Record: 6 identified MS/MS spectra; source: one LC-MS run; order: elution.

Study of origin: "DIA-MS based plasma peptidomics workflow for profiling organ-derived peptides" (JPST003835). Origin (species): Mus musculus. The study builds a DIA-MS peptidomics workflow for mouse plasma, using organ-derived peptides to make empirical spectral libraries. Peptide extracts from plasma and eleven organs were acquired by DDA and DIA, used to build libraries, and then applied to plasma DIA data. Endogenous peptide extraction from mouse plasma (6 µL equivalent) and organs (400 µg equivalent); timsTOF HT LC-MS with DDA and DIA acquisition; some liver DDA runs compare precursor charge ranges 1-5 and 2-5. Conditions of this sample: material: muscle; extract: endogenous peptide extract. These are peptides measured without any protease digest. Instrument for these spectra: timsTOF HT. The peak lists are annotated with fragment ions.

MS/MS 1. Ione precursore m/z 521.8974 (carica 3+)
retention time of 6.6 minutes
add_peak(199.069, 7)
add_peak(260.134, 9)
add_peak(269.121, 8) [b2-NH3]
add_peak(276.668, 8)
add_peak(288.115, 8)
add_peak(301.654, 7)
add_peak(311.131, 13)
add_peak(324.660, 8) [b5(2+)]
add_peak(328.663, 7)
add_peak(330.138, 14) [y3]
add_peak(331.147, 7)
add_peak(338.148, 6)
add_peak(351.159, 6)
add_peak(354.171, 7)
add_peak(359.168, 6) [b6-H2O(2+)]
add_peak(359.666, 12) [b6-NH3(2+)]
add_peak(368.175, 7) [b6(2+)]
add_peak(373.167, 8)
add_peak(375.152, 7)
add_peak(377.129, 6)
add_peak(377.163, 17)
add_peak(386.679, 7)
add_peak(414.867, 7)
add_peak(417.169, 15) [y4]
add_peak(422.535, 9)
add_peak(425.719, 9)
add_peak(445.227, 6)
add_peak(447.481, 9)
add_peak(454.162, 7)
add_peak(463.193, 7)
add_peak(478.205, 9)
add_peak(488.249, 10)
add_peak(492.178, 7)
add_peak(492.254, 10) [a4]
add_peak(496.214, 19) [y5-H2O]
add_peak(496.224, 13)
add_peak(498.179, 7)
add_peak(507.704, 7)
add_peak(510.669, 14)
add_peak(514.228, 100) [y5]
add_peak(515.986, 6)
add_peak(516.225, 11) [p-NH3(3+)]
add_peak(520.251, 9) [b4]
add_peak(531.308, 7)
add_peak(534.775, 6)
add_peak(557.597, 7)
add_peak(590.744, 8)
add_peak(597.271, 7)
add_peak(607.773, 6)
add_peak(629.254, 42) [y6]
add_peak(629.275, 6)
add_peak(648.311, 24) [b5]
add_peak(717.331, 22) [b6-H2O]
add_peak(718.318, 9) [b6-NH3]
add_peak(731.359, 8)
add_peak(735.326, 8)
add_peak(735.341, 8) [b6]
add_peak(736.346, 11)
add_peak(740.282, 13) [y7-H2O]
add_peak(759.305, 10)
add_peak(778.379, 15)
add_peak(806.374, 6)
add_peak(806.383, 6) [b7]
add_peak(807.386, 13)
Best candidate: ERFSQSAEDPSSSH
Probability: 0.99
Neutral mass: 1562.670 Da

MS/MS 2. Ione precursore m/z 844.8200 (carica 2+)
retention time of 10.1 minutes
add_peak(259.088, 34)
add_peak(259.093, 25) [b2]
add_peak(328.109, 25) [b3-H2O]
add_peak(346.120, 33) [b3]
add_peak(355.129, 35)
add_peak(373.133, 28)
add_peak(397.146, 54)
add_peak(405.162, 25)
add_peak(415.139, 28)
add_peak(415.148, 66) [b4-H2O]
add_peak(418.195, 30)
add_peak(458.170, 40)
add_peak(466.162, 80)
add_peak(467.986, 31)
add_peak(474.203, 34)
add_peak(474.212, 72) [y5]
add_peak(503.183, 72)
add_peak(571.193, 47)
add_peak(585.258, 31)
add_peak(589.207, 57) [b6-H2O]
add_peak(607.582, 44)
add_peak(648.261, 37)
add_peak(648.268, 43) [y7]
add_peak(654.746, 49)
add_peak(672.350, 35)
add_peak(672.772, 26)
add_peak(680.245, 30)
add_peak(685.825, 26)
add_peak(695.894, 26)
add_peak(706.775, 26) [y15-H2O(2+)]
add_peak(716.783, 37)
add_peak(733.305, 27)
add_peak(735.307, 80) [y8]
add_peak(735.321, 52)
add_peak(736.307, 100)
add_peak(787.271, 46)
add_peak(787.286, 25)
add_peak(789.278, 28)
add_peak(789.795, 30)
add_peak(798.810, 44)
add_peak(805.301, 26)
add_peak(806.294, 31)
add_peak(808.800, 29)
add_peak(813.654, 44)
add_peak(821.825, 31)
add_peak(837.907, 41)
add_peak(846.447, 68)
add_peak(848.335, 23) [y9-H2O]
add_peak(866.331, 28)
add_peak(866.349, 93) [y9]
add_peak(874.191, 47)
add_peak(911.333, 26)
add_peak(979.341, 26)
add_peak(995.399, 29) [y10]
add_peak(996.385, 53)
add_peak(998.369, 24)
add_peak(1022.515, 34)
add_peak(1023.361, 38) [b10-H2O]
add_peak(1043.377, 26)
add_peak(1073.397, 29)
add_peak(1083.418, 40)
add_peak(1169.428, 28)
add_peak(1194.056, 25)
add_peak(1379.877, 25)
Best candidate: EESSSSSEMSSSGGHFG
Probability: 0.90
Neutral mass: 1687.625 Da

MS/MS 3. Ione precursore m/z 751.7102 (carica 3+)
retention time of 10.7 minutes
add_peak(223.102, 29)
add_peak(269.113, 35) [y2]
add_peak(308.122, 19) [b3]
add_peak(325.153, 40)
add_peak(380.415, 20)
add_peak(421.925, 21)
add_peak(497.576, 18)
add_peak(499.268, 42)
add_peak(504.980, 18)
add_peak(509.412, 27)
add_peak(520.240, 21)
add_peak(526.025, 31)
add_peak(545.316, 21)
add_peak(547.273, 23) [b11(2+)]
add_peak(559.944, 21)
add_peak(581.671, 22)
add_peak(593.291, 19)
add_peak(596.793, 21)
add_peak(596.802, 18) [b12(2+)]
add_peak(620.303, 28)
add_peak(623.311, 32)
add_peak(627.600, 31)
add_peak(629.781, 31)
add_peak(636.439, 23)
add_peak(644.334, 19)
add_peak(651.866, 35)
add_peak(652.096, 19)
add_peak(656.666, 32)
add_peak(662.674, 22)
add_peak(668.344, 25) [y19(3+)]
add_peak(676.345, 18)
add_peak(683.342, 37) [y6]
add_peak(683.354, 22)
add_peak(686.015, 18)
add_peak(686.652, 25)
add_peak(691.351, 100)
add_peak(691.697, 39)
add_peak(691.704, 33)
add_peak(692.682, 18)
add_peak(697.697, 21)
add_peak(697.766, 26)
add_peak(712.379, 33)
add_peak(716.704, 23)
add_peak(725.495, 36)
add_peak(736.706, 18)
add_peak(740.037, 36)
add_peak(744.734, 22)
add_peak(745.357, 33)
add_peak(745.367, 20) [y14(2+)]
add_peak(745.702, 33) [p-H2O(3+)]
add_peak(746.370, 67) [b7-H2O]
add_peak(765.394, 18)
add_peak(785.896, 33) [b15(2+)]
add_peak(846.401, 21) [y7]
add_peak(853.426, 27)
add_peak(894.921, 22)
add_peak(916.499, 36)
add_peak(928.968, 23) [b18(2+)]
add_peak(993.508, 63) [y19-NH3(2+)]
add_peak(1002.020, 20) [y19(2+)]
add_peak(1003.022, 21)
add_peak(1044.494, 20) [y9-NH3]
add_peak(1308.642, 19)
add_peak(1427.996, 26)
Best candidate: SYGQLKSGGSQVKSYGQTKSY
Probability: 0.90
Neutral mass: 2252.109 Da

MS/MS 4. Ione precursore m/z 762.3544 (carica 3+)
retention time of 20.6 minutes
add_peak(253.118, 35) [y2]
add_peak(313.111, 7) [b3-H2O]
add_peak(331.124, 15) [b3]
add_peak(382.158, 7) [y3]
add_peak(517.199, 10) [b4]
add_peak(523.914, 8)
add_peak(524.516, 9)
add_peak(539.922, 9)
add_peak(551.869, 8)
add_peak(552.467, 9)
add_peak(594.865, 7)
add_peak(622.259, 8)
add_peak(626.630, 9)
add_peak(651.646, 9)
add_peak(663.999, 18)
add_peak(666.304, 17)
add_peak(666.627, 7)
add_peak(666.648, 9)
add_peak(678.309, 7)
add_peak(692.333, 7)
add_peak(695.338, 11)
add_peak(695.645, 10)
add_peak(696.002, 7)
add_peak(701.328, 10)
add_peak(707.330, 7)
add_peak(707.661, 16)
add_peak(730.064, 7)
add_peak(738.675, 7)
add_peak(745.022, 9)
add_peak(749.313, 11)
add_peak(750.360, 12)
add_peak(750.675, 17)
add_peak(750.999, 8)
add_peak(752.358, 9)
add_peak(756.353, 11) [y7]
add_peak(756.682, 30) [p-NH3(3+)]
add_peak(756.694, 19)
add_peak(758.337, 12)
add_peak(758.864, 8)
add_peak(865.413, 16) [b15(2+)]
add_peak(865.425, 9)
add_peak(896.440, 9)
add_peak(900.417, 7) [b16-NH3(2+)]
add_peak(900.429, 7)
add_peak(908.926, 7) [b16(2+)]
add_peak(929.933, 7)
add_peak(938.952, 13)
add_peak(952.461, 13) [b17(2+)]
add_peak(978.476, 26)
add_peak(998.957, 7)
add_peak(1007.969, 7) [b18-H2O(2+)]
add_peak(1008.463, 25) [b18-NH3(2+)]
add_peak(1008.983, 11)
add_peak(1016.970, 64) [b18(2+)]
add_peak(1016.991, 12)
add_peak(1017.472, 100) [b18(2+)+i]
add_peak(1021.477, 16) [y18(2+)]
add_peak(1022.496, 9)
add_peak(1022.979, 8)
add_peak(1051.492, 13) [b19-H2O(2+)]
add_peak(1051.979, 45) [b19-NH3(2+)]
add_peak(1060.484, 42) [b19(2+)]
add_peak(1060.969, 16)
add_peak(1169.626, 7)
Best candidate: ENSWSNFKSKHPSSISSESF
Probability: 0.90
Neutral mass: 2284.041 Da

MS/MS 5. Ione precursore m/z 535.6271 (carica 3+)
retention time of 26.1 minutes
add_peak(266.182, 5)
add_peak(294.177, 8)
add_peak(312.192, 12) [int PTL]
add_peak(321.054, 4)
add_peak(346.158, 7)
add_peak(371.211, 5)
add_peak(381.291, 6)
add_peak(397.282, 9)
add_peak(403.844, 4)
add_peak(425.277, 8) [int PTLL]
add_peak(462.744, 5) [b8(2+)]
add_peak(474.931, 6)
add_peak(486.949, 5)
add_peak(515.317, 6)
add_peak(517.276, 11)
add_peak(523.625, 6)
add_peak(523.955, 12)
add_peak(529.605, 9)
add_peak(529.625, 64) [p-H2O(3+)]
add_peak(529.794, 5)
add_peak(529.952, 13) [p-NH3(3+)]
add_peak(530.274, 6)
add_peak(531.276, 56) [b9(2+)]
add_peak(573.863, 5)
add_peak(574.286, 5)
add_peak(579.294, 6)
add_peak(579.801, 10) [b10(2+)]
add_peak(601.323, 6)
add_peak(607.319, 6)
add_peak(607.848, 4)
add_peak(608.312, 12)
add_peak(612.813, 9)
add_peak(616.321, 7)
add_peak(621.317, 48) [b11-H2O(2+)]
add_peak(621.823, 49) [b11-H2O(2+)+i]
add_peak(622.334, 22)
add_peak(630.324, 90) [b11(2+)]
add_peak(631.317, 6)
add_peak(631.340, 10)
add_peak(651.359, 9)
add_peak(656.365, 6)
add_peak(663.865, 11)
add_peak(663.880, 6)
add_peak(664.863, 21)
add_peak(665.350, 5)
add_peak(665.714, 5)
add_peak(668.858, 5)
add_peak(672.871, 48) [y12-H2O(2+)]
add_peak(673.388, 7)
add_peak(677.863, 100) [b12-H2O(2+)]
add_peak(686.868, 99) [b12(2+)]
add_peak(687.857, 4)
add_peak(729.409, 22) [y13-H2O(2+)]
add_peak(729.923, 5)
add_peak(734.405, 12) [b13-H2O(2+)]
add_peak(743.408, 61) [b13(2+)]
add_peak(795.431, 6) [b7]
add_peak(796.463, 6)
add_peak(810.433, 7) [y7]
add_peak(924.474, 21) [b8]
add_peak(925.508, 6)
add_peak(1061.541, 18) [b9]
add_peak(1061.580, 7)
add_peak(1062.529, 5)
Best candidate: ELRVAPEEHPTLLT
Probability: 0.99
Neutral mass: 1603.859 Da

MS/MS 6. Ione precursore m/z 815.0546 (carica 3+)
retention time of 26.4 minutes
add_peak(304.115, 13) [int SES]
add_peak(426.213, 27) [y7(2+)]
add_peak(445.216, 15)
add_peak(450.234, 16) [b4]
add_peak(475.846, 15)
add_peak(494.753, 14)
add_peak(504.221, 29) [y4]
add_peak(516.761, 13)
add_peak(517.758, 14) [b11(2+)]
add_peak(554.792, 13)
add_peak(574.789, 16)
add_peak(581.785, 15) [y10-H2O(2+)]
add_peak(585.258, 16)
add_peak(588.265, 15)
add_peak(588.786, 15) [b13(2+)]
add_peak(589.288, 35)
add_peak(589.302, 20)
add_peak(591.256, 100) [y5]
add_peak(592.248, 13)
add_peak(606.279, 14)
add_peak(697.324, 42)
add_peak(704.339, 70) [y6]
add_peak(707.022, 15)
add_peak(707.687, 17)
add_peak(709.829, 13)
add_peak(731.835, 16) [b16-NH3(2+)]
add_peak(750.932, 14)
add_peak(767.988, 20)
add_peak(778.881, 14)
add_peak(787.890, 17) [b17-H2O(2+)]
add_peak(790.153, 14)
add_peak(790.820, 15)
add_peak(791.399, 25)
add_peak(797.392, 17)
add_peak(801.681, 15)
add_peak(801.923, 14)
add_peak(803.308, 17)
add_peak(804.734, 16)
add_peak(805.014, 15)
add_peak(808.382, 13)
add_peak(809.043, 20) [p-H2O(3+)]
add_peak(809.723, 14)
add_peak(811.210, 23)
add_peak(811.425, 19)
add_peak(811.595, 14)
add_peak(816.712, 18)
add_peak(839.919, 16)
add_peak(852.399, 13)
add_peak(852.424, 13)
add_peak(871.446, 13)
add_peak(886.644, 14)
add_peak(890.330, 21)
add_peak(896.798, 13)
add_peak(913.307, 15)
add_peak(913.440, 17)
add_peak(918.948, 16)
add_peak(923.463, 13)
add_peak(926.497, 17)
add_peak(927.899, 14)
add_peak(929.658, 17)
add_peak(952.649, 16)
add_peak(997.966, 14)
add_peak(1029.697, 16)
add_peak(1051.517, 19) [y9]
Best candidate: GKYTPSGQSGAAASESLFISNHAY
Probability: 0.90
Neutral mass: 2442.142 Da